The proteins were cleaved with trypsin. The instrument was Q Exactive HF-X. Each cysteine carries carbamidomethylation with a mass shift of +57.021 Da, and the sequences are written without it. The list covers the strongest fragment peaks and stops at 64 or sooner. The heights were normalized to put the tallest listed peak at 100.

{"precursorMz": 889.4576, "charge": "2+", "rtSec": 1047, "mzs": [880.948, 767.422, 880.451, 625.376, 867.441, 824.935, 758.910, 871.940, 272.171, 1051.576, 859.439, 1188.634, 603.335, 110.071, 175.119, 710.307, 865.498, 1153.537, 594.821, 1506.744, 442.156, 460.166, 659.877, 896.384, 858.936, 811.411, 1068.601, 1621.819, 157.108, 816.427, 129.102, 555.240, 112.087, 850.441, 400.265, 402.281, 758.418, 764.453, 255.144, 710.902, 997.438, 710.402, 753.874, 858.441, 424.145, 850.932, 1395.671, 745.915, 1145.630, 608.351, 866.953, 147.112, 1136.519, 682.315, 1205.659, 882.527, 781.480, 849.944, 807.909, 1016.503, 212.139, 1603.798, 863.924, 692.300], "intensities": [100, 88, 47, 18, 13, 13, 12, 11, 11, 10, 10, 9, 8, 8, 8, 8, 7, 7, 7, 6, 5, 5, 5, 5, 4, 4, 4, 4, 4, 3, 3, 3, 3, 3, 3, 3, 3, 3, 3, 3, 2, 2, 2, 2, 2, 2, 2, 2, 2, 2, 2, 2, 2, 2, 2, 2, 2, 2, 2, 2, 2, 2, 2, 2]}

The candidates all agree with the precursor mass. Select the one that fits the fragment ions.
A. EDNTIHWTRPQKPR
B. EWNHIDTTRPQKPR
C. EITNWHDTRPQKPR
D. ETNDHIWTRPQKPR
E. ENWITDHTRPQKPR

Final answer: A, EDNTIHWTRPQKPR. Match counts for b and y ions: 21 for A, 13 for B, 13 for C, 17 for D and 13 for E.

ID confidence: 0.99
Ions assigned:
110.071 imm(H)
112.087 imm(R-NH3)
157.108 y1-H2O
175.119 y1
255.144 y2-NH3
272.171 y2
400.265 y3
442.156 b4-H2O
460.166 b4
555.240 b5-H2O
594.821 y9-NH3²⁺
603.335 y9²⁺
608.351 y5-NH3
625.376 y5
659.877 y10²⁺
682.315 a6
692.300 b6-H2O
710.307 b6
710.402 y11²⁺
710.902 y11²⁺ 13C
753.874 b12²⁺
758.418 y12-H2O²⁺
758.910 y12-NH3²⁺
764.453 y6-NH3
767.422 y12²⁺
781.480 y6
816.427 y13-NH3²⁺
824.935 y13²⁺
865.498 y7-NH3
880.451 precursor-H2O²⁺
880.948 precursor-NH3²⁺
882.527 y7
896.384 b7
997.438 b8
1051.576 y8-NH3
1068.601 y8
1136.519 b9-NH3
1153.537 b9
1188.634 y9-NH3
1205.659 y9
1506.744 b12
1603.798 b13